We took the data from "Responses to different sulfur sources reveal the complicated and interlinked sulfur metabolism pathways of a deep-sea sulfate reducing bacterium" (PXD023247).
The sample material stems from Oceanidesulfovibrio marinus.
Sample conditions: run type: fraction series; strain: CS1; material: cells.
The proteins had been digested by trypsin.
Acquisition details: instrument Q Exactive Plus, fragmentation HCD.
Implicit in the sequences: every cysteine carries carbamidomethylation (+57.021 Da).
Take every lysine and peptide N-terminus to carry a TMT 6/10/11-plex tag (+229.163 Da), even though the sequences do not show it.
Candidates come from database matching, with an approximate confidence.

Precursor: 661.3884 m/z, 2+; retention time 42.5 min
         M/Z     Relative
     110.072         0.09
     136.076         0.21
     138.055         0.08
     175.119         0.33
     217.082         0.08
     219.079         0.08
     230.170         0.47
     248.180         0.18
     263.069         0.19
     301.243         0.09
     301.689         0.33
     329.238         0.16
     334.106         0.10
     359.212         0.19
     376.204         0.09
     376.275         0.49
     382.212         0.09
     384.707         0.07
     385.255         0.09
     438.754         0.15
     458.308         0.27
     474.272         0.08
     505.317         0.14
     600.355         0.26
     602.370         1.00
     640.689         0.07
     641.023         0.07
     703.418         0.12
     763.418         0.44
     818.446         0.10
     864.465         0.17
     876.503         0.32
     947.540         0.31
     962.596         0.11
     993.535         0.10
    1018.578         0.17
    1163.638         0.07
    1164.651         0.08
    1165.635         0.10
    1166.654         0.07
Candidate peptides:
1. VYSIGDVLAR (prob. 0.90)
Modifications: only the fixed ones | Elemental formula: C57[13C]4H101N14[15N]O17 | Calculated monoisotopic mass: 1320.7604 Da | Precursor mass error: +1.4 ppm | Backbone bonds with an ion: 3 of 9 | Protein match: Leucine--tRNA ligase (leuS, A0ABX6NDF9) | Location: 54-63 | Organism: Oceanidesulfovibrio marinus | Neutral mass: 1320.762 Da
Ions assigned: y1+ (175.12) | y4+ (458.31) | y9+ (993.54) | b1+ (329.24) | b6+ (864.47) | a1+ (301.24) | Y immonium (136.08) | cleaved tag (230.17)
Another precursor seems to contribute: IQEYLAAM[+15.9949]DTPEK (3+), giving y1+ (376.28) | y2+ (505.32) | b3+ (600.36) | y3+ (602.37) | y4+ (703.42) | b4+ (763.42) | y5+ (818.45) | b5+ (876.50) | b6+ (947.54) | b7+ (1018.58)